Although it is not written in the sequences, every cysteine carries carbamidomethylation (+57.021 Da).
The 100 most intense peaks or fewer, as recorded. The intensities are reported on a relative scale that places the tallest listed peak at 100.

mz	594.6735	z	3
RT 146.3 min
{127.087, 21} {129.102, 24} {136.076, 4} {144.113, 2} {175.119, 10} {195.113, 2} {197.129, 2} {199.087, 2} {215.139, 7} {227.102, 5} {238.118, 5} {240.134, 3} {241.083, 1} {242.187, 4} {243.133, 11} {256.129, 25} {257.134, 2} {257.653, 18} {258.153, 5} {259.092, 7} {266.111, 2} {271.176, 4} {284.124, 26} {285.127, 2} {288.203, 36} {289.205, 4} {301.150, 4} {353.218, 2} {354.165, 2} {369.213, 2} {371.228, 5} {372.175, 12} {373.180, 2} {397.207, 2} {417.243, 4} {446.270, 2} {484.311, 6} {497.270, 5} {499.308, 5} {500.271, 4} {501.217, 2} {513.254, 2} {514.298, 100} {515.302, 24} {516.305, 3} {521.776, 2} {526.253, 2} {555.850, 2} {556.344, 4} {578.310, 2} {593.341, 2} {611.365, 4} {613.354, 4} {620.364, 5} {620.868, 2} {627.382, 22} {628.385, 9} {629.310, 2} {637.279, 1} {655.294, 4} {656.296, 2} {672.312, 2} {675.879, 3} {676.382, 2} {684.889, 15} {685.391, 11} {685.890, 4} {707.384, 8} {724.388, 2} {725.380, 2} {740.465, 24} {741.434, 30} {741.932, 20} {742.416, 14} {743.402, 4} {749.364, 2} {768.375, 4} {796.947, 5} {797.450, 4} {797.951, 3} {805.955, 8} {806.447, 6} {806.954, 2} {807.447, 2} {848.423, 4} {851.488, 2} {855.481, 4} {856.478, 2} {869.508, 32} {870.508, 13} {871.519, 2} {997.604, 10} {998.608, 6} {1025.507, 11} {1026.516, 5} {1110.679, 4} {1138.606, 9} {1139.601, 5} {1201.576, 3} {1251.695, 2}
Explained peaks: y1 at 175.119; y2 at 288.203; y3 at 417.243; y4 at 514.298; y4 2+ at 257.653; y5 at 627.382; y6 at 740.465; y7 at 869.508; y8 at 997.604; y8 2+ at 499.308; y9 at 1110.679; y9 2+ at 555.850; y10 2+ at 620.364; y11 2+ at 684.889; y12 2+ at 741.434; y13 2+ at 805.955; b2 at 301.150; b5 at 672.312; b8 2+ at 521.776; b9 2+ at 578.310; y2-NH3 at 271.176; y4-NH3 at 497.270; y7-H2O at 851.488; y10-H2O 2+ at 611.365; y11-H2O 2+ at 675.879; y13-H2O 2+ at 796.947; b2-NH3 at 284.124; b3-NH3 at 397.207; b4-NH3 at 526.253; b5-NH3 at 655.294; b6-NH3 at 768.375; b8-NH3 at 1025.507; b8-NH3 2+ at 513.254; b9-NH3 at 1138.606; b10-NH3 at 1251.695; a1 at 144.113; internal EI-CO at 215.139; internal PE at 227.102; internal EE-H2O at 241.083; internal LK at 242.187; internal EI at 243.133; internal EE at 259.092; internal ELK-H2O at 353.218; internal EIE-H2O at 354.165; internal ELK at 371.228; internal EIE at 372.175; internal LKEL at 484.311; internal EELK at 500.271; internal EIEE at 501.217; y4 2+ isotope at 258.153; b2-NH3 isotope at 285.127; y2 isotope at 289.205; internal EIE isotope at 373.180; y4 isotope at 515.302; y4 2nd isotope at 516.305; y10 2+ isotope at 620.868; y5 isotope at 628.385; b5-NH3 isotope at 656.296; y11-H2O 2+ isotope at 676.382; y11 2+ isotope at 685.391; y11 2+ 2nd isotope at 685.890; y12 2+ isotope at 741.932; y13-H2O 2+ isotope at 797.450; y13-H2O 2+ 2nd isotope at 797.951; y7 isotope at 870.508; y7 2nd isotope at 871.519; y8 isotope at 998.608; b8-NH3 isotope at 1026.516; b9-NH3 isotope at 1139.601
Proposed peptide: (+43.01)-KEIEELKELLPEIR (confident, 99%)
Modified residues: carbamylation on the N-terminus | Error: +2.9 ppm | Taxon: Homo sapiens | Residues the ladder does not order: none

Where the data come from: The sample was prepared from Homo sapiens. The sample: strain: LoVo. Protease: trypsin. The fragments were produced by HCD.